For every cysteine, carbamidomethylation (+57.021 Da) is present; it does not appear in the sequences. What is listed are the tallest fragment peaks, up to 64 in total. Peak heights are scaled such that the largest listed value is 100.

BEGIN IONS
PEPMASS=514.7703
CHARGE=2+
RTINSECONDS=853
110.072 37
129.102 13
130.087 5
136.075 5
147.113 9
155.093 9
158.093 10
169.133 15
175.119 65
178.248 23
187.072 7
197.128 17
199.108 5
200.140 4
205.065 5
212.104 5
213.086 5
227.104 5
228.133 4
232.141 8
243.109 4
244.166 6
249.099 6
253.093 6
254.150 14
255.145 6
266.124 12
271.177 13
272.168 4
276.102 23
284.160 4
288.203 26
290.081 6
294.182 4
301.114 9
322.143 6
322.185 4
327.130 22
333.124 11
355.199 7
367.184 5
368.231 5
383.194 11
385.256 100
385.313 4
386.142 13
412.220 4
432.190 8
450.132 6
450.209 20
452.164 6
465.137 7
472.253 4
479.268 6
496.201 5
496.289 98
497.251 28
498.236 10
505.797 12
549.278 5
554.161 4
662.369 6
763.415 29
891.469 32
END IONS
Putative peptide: HQTICTLR
Match confidence: 0.99
Chemical formula: C42H73N15O13S
Calculated monoisotopic mass: 1027.5233 Da
Bonds covered: 6 of 7
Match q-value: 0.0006
Protein match: Putative sulfite reductase subunit protein (Moth_1631, Q2RI06)
Taxon: Moorella thermoacetica
Observed mass: 1027.526 Da
Stretches of unproven order: C5-T6
Fragment assignments: y1 175.12; y2 288.20; y4 549.28; y5 662.37; y6 763.42; y7 891.47; b2 266.12; y1-NH3 158.09; y2-NH3 271.18; b2-NH3 249.10; imm. H 110.07

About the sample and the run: Derived from Moorella thermoacetica ATCC 39073. The sample: strain: ATCC 39073. Digestion protease: trypsin. The spectra come from Orbitrap Fusion Lumos, and fragmentation was by HCD.